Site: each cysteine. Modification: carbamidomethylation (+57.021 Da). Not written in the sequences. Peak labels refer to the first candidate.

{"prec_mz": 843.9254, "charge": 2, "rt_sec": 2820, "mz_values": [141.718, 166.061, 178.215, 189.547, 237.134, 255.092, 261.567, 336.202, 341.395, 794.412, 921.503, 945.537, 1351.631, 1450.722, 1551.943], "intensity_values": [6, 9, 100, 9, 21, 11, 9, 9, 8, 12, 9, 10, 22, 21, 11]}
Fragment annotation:
237.134  b2
336.202  b3
945.537  y7
1351.631  y10
1450.722  y11
What it could be:
- VHVDCMTSQK[GG]LVR | 90%
Modifications: a diglycine remnant of ubiquitin on K10 | Elemental formula: C69H119N23O22S2 | Error: +1.2 ppm | Matched intensity: 31% | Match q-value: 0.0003 | Observed mass: 1685.836 Da | Order not shown by the fragments: V1-H2, D4-M6, T7-R13

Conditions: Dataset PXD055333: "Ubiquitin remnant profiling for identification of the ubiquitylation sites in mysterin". The sample derives from Homo sapiens. Sample details: strain: HEK293T; material: cells; genotype: mysterin wild type overexpression; extract: K-ε-GG ubiquitin remnant peptide enrichment. Proteins were digested with trypsin. Instrument and fragmentation method: Orbitrap Fusion Lumos, HCD.